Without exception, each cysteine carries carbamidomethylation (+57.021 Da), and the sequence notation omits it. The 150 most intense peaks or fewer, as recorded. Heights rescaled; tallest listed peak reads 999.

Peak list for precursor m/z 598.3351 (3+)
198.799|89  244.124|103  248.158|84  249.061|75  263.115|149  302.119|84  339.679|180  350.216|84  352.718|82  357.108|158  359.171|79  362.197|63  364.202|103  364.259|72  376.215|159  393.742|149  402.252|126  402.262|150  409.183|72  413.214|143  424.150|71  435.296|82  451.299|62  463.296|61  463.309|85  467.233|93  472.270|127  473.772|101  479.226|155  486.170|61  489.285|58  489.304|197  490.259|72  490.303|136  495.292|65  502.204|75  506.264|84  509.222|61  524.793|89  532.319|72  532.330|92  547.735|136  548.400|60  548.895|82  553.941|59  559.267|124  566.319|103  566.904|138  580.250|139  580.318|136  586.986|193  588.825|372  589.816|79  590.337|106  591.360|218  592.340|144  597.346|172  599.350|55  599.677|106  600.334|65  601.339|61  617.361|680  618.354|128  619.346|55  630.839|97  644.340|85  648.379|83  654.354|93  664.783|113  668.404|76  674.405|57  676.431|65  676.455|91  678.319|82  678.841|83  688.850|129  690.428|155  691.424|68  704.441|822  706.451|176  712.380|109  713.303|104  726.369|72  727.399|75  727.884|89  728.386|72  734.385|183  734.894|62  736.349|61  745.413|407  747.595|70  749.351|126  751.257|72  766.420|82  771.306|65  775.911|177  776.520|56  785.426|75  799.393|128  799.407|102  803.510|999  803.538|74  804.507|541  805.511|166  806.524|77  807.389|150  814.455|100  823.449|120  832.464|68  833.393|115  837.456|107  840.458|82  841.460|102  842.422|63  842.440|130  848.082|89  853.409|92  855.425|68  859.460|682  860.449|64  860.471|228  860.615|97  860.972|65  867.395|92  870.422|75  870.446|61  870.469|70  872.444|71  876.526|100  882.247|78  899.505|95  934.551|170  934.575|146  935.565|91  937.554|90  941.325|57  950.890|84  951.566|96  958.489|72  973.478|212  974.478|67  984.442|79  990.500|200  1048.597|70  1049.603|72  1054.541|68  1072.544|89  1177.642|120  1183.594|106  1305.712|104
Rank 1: LLVHLQVMNQQLQTK
Certainty: secure
Mods: none | Molecular formula: C79H137N23O22S | Calculated monoisotopic mass: 1792.0029 Da | Mass error: -10.8 ppm | Explained intensity: 42% | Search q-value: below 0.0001 | Source protein: Engulfment and cell motility protein 3 (ELMO3, Q96BJ8) | Position in protein: 216-230 | Species: Homo sapiens | Residues the ladder does not order: L2-V3, L5-Q6, T14-K15
Assigned peaks: 803.510: b7 | 704.441: b6 | 859.460: y7 | 617.361: y5 | 804.507: b7 13C | 745.413: y6 | 588.825: b10++ | 973.478: y8-NH3 | 990.500: y8 | 489.304: y4 | 734.385: y12++ | 934.551: b8 | 805.511: b7 13C2 | 376.215: y3 | 402.262: b7++ | 393.742: b7-NH3++ | 592.340: precursor-H2O+++ | 580.318: b10-NH3++ | 842.440: y7-NH3 | 472.270: y4-NH3 | 364.202: y6-H2O++ | 841.460: y7-H2O | 524.793: b9++ | 1072.544: y9-NH3 | 463.309: b4 | 644.340: b11-NH3++ | 248.158: y2 | 350.216: int(LVH) | 352.718: b6++ | 840.458: y14++ | 359.171: int(QVM) | 502.204: int(MNQQ) | 727.399: y6-H2O | 1049.603: b9 13C | 1048.597: b9 | 974.478: y8-NH3 13C | 600.334: y5-NH3

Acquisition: Organism of origin: Homo sapiens. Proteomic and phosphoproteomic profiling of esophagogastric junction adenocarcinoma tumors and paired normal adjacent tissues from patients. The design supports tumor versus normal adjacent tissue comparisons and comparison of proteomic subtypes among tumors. Recorded for this sample: material: esophagogastric junction tissue. The proteins underwent trypsin digestion. Acquired on autoflex.